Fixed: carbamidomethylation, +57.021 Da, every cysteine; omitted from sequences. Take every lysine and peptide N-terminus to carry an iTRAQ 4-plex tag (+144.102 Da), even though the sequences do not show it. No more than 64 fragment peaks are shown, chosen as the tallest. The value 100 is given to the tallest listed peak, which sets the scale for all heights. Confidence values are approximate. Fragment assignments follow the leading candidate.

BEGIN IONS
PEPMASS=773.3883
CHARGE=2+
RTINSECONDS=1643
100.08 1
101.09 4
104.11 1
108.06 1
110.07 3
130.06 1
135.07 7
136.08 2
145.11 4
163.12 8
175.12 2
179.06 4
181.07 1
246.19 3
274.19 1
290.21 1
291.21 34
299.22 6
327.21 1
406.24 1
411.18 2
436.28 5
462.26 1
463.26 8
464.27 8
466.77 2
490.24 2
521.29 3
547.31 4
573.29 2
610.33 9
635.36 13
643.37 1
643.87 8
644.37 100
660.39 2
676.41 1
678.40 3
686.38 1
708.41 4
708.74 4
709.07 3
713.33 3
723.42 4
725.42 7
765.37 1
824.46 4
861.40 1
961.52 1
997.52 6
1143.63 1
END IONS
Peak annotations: 145.11 is intact tag | 110.07 is imm H | 573.29 is b3+ | 136.08 is imm Y | 490.24 is y3+ | 175.12 is y1+ | 686.38 is b4+
Assignment: HYQINQQWER, probable, 90%
Mass error: +0.9 ppm
Matched intensity: 5%
Backbone bonds with an ion: 4 of 9
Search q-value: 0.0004
Protein match: Fibronectin (FN1, P02751)

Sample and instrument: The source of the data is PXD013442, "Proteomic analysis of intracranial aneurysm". Organism of origin: Homo sapiens. Sample conditions: material: brain vessel tissue; groups in itraq mix: control and three intracranial aneurysm subgroups (pooled). Digested with trypsin. MS2 spectra: HCD, acquired on LTQ Orbitrap.